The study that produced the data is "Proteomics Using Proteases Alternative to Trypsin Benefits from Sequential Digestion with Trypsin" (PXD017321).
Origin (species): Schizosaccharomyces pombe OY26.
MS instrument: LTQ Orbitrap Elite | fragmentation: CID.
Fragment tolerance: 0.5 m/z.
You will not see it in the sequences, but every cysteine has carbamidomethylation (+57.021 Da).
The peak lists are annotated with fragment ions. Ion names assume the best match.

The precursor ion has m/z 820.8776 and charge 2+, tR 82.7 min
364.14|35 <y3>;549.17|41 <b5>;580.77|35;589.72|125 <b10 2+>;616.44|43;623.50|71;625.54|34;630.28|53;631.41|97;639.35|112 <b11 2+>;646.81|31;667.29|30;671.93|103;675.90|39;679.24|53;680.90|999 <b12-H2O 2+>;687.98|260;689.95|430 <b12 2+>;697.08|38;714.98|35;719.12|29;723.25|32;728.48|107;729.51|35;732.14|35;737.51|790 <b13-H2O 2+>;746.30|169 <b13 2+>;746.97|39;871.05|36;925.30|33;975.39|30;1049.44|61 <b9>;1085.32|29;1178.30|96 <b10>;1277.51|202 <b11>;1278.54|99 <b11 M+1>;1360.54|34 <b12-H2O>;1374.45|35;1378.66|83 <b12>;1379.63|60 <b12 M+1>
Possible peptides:
1) DAQSFKQDEEVTLM [probable]
Modified residues: none | Chemical formula: C69H109N17O27S | Share of listed intensity explained: 71% | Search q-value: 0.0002 | Protein match: Probable glutamate--tRNA ligase, cytoplasmic (gus1, O13775) | Residues: 567-580 | Organism: Schizosaccharomyces pombe | Order taken from the database: D1-F5, K6-E9